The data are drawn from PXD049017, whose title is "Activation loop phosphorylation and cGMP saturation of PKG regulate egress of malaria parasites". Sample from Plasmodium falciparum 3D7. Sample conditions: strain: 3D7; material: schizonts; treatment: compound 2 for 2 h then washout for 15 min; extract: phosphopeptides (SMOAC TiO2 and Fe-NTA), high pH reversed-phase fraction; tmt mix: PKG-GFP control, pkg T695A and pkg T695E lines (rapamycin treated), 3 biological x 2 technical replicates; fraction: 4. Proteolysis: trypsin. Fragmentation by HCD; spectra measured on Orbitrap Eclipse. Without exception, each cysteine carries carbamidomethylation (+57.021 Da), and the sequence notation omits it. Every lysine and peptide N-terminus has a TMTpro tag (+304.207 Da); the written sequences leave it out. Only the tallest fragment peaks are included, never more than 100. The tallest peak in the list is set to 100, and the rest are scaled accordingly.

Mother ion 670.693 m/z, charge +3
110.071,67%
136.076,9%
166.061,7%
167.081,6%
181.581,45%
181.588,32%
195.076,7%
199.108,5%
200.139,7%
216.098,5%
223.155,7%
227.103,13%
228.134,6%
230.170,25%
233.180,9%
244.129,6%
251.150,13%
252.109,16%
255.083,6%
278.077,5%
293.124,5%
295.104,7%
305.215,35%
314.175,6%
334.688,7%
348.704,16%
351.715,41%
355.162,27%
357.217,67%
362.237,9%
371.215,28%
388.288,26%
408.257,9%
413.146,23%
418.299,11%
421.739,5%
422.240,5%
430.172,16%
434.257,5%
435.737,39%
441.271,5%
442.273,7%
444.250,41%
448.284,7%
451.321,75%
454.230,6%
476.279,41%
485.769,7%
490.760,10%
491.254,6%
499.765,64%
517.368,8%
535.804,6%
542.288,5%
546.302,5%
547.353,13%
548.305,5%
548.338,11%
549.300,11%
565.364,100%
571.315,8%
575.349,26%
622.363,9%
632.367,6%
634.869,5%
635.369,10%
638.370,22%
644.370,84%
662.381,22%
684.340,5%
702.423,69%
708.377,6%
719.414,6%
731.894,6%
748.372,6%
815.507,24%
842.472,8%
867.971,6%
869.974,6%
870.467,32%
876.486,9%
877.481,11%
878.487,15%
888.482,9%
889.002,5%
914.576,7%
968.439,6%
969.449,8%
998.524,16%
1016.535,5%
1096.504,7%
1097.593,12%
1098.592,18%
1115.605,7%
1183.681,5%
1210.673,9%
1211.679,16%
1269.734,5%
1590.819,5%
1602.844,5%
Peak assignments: 565.364 [y2], 644.370 [b4-H3PO4], 451.321 [y1], 702.423 [y3], 110.071 [immonium H], 351.715 [y3^2+], 476.279 [b2], 305.215 [whole tag], 870.467 [b6-H3PO4], 355.162 [internal PEQ], 575.349 [b3], 815.507 [y4], 998.524 [b7-H3PO4], 252.109 [internal HN], 251.150 [internal IH], 227.103 [internal PE], 547.353 [a3], 1097.593 [b8-H3PO4], 548.338 [y2-NH3], 408.257 [y4^2+], 1210.673 [b9-H3PO4], 362.237 [b1], 448.284 [a2], 1096.504 [b7], 914.576 [y5], 223.155 [internal IH-CO], 200.139 [internal QV-CO], 454.230 [internal PEQV], 228.134 [internal QV], 968.439 [b6], 199.108 [internal PE-CO], 634.869 [y8^2+]
Peptide candidates:
1. GNVS[+79.9663]PEQVIHNK 0.99
Mods: phosphorylation on S4
Theoretical neutral mass: 2009.0592 Da
Cleavages seen: 10 of 11
Protein: Uncharacterized membrane protein (PF07_0086, Q8IBP1)
Residues: 356-367
Species: Plasmodium falciparum
Observed mass: 2009.057 Da
Order taken from the database: P5-E6